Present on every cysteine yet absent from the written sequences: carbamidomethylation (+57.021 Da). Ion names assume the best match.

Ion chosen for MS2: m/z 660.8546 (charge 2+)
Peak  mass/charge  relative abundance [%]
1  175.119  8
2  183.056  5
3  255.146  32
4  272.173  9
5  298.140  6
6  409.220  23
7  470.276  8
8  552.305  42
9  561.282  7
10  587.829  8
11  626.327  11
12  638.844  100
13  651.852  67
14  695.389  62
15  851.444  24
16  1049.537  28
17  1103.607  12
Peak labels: 175.119: y1 +R | 272.173: y2 +P | 470.276: y4 +PT | 695.389: y6 +PQ | 298.140: b3 +[Acetyl]-SAP | 626.327: b6 +TAR | 851.444: b8 +PQ | 1049.537: b10 +PT | 255.146: y2-NH3 | 1103.607: y10-NH3 | 552.305: y10-NH3^2 | 587.829: y11-NH3^2 | 651.852: parent-H2O^2
Best match: [Acetyl]-SAPTARPQPTPR - 90%
Theoretical neutral mass: 1319.6946 Da; Precursor mass error: +0.0 ppm; Share of listed intensity explained: 70%; Bond coverage: 5 of 11; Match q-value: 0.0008; Precursor neutral mass: 1319.695 Da; Order not fixed by the main ion series: S1-P3, T4-R6, P7-Q8, P9-T10

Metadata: The sample was digested using trypsin. These are HCD spectra acquired on Q Exactive.